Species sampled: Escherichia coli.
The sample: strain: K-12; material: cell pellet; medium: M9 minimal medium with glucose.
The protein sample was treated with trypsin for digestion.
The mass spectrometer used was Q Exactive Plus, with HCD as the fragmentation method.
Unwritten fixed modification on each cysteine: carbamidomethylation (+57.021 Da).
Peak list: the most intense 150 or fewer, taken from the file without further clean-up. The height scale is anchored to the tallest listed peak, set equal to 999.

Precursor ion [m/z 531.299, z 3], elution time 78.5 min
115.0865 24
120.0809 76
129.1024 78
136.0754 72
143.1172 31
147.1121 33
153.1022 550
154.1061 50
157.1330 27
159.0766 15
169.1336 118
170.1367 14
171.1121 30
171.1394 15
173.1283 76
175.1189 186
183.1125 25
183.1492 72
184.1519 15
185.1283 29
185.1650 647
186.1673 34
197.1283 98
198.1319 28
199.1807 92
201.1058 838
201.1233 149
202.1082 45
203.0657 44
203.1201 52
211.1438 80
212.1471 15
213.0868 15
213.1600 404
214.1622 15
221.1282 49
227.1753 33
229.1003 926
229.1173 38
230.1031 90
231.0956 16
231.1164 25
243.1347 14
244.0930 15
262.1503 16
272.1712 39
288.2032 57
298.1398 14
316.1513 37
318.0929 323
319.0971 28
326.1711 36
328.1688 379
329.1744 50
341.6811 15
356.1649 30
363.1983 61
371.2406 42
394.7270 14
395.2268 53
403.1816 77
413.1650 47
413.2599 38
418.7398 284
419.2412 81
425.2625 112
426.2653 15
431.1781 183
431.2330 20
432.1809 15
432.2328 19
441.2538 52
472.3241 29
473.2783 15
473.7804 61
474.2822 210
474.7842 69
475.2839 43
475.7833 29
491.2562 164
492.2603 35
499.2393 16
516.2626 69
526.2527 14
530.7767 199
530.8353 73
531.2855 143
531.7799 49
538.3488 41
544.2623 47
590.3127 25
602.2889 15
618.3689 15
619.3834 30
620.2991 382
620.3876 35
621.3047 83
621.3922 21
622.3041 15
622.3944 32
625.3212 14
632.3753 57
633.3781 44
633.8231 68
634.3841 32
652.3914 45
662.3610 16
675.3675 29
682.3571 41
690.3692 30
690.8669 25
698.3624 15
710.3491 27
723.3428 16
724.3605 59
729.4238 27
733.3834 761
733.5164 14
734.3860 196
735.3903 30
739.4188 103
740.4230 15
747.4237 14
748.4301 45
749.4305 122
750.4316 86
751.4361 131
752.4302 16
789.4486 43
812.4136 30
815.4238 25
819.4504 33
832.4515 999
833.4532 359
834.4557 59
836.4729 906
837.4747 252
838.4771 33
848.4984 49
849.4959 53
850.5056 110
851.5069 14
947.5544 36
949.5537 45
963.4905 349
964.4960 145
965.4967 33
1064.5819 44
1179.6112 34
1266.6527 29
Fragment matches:
175.1189 → y1 +R
288.2032 → y2 +L
425.2625 → y3 +H
538.3488 → y4 +I
652.3914 → y5 +N
739.4188 → y6 +S
836.4729 → y7 +P
418.7398 → y7 2+
949.5537 → y8 +L
1064.5819 → y9 +D
1179.6112 → y10 +D
590.3127 → y10 2+
1266.6527 → y11 +S
633.8231 → y11 2+
690.3692 → y12 2+ +L
213.1600 → b2 +VL
819.4504 → y7-NH3
625.3212 → b6-H2O
185.1650 → a2
298.1398 → internal LSD-H2O
316.1513 → internal LSD
318.0929 → internal SDD
326.1711 → internal DLP
431.1781 → internal LSDD
662.3610 → internal PSNIHL
186.1673 → a2 isotope
214.1622 → b2 isotope
319.0971 → internal SDD isotope
419.2412 → y7 2+ isotope
426.2653 → y3 isotope
432.1809 → internal LSDD isotope
690.8669 → y12 2+ isotope
740.4230 → y6 isotope
837.4747 → y7 isotope
838.4771 → y7 2nd isotope
Leading candidate: VLLSDDLPSNIHLR
Assignment confidence: very strong
Modifications: none
Elemental formula: C70H118N20O22
Theoretical neutral mass: 1590.8730 Da
Share of listed intensity explained: 28%
Cleavages seen: 12 of 13
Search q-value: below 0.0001
From protein: Glutathione import ATP-binding protein GsiA (gsiA, Q8X6W1)
Observed mass: 1590.875 Da
Residues whose order the peaks leave open: V1-L2